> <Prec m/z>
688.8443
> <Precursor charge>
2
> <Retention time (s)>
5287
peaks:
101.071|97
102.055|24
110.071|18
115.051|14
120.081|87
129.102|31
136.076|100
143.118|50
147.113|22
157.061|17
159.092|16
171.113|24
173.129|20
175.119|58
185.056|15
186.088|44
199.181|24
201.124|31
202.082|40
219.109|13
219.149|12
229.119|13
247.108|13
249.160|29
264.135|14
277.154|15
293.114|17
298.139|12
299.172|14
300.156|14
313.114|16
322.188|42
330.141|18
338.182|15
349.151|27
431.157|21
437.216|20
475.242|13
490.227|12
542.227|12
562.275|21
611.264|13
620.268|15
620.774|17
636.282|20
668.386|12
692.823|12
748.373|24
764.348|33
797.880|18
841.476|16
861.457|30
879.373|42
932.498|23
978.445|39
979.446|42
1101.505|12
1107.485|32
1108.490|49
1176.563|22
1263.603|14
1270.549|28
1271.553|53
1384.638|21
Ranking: {"LSDEAIEETLEK": 0.90}
Modifications: none
Elemental formula: C58H97N13O25
Monoisotopic mass: 1375.6719 Da
Mass error: +1.6 ppm
Share of listed intensity explained: 15%
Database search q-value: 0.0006
Measured neutral mass: 1375.674 Da
Residues whose order the peaks leave open: D3-E4, E7-E11
Annotation: E immonium = 102.055, y1-H2O = 129.102, y1 = 147.113, a2 = 173.129, b2 = 201.124, b3-H2O = 298.139, y6 = 748.373, y7 = 861.457, y8 = 932.498, y10 = 1176.563, y11 = 1263.603

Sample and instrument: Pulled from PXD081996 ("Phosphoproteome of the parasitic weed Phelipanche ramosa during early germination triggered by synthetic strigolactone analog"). The study examines protein phosphorylation changes in conditioned seeds of the root parasitic weed branched broomrape during early germination induced by the synthetic strigolactone analog rac-GR24. Conditioned seeds were treated with GR24 or water for 30 min and 6 h, and peptides before and after phosphopeptide enrichment were profiled. Only one run is deposited here. Phenol protein extraction with phosphatase inhibitors, SP3 trypsin digestion, TiO2 phosphopeptide enrichment; nanoLC (PepMap Neo C18, 120 min gradient) on Orbitrap Exploris 240, data-dependent HCD, label-free. Sample details: organism: Phelipanche ramosa; material: seeds. Protease used: trypsin. Which instrument and fragmentation? Orbitrap Exploris 240 and HCD.